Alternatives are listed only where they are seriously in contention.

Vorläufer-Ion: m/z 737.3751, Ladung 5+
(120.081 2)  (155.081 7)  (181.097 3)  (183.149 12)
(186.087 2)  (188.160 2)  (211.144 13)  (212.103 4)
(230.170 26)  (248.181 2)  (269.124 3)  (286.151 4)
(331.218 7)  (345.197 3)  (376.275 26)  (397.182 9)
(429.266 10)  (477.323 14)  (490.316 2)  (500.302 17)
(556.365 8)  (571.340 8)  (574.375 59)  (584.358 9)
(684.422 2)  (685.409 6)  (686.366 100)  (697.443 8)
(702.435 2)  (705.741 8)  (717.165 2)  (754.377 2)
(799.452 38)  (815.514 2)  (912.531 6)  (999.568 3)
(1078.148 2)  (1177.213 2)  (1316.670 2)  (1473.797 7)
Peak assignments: y1+ +K[TMT6plex] = 376.275 | y2+ +T = 477.323 | y3+ +P = 574.375 | y4+ +Q = 702.435 | y5+ +L = 815.514 | b3+ +[TMT6plex]-GAA = 429.266 | b4+ +A = 500.302 | b5+ +A = 571.340 | b6+ +D = 686.366 | b7+ +L = 799.452 | b8+ +L = 912.531 | b9+ +S = 999.568 | y3-H2O+ = 556.365 | y4-H2O+ = 684.422 | y4-NH3+ = 685.409 | int. PG = 155.081 | int. PL-CO = 183.149 | int. GQ = 186.087 | int. PL = 211.144 | int. PGG = 212.103 | int. PGGG = 269.124 | int. PGGGQ = 397.182 | whole tag = 230.170
Candidates, best first:
#1 [TMT6plex]-GAAAADLLSSS[Phospho]PESQHGGTQSPGGGQPLLQPTK[TMT6plex] 0.35
#2 [TMT6plex]-GAAAADLLSSSPESQHGGTQS[Phospho]PGGGQPLLQPTK[TMT6plex] 0.30
#3 [TMT6plex]-GAAAADLLSS[Phospho]SPESQHGGTQSPGGGQPLLQPTK[TMT6plex] 0.10
#4 [TMT6plex]-GAAAADLLSSSPES[Phospho]QHGGTQSPGGGQPLLQPTK[TMT6plex] 0.05
These differ only in where the modification sits.
From protein: Tyrosine-protein phosphatase non-receptor type 23 (PTPN23, Q9H3S7) | Residues: 1113-1145 | Taxon: Homo sapiens | Observed mass: 3681.839 Da

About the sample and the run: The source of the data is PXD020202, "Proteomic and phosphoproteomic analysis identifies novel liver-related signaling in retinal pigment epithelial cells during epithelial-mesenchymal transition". Organism(s): Homo sapiens. Sample details: strain: hiPSC-derived retinal pigment epithelium (from IMR-90 fibroblast iPSCs); material: cells. Enzymatic digestion was performed using trypsin. MS used: Q Exactive. Multiply charged fragments may be listed at their singly charged m/z, since the data were charge-deconvoluted.